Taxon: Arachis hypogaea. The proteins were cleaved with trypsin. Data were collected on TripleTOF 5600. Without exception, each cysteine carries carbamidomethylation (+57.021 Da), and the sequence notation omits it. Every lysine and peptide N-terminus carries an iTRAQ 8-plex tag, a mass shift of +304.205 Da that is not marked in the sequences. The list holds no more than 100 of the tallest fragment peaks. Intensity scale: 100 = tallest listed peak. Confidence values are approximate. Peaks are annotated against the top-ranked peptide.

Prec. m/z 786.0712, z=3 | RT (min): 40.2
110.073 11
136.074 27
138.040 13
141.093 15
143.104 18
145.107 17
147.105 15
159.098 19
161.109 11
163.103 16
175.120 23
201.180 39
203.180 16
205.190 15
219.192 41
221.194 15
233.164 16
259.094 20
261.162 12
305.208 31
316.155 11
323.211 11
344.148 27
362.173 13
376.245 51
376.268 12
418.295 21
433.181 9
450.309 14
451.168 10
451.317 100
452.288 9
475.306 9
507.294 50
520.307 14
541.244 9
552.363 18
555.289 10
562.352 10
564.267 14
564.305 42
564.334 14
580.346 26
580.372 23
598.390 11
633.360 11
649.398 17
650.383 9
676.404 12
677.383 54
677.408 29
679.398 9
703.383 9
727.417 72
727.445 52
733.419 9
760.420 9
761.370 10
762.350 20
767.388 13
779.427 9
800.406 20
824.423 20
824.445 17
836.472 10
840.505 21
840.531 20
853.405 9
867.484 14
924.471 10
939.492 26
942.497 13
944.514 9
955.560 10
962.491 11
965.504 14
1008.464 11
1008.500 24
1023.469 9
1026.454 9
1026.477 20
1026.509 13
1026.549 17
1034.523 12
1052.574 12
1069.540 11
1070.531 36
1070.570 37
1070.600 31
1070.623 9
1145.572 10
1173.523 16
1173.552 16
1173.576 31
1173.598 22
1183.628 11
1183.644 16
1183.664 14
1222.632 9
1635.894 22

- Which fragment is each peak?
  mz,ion
451.317,y(1)
580.372,y(2)
727.417,y(3)
840.505,y(4)
1070.570,y(6)
1183.644,y(7)
376.245,b(1)
507.294,b(2)
564.305,b(3)
677.408,b(4)
824.423,b(5)
1026.477,b(7)
1173.552,b(8)
562.352,y(2)-H2O
1052.574,y(6)-H2O
962.491,b(7)-CH4SO
1008.464,b(7)-H2O
1222.632,b(9)-CH4SO
649.398,a(4)
305.208,whole tag

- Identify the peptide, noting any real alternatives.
  - AMGIM(+15.99)N(+0.98)SFIN(+0.98)DIFEK	98%